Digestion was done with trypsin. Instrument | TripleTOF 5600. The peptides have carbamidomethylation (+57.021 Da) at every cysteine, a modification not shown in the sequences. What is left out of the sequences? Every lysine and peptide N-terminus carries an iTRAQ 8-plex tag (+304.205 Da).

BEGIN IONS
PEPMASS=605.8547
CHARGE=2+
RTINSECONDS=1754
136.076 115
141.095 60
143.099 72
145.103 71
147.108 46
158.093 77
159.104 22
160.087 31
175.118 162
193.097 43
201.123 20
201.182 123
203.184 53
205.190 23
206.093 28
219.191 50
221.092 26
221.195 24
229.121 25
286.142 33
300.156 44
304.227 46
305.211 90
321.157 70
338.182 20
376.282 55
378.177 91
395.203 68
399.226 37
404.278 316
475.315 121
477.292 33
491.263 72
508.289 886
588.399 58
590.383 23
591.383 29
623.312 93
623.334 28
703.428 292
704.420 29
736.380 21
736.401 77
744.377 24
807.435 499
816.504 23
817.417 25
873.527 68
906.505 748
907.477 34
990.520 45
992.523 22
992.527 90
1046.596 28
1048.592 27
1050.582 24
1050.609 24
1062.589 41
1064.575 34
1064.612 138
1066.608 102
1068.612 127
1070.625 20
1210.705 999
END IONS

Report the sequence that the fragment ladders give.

Taking the precursor at m/z 605.8547 with its charge of 2+, we get a neutral mass of 1209.695 Da.

y ions: C-terminus first, starting mass water plus a proton (19.018):
y1 175.118: +156.100 = R
y2 338.182: +163.064 = Y
y3 395.203: +57.021 = G
y4 508.289: +113.086 = L/I
y5 623.312: +115.023 = D
y6 736.401: +113.089 = L/I
y7 807.435: +71.034 = A
What remains between the final y ion and the whole peptide (MH+)? 403.27 = V with the terminal +304.21

Start at 1.007 (a proton) and follow the b series from the N-terminus:
b1 404.278: +403.271 = V with the terminal +304.21
b2 475.315: +71.037 = A
b3 588.399: +113.084 = L/I
b4 703.428: +115.029 = D
b5 816.504: +113.076 = L/I
b6 873.527: +57.023 = G
From the last b ion to the whole peptide (MH+ - H2O): 319.16 = a mass that would fit R + Y

Peptide match VAIDLGYR; calc. mass 1209.702 Da. The ladders do not distinguish L from I.

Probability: 0.99
Fragment ions: 136.076 imm(Y) | 158.093 y1-NH3 | 175.118 y1 | 193.097 int GY-CO | 221.092 int GY | 286.142 int DLG | 300.156 int AID | 305.211 intact tag | 321.157 y2-NH3 | 338.182 y2 | 376.282 a1 | 378.177 y3-NH3 | 395.203 y3 | 399.226 int IDLG | 404.278 b1 | 475.315 b2 | 491.263 y4-NH3 | 508.289 y4 | 588.399 b3 | 623.312 y5 | 703.428 b4 | 736.401 y6 | 807.435 y7 | 816.504 b5 | 873.527 b6 | 1210.705 precursor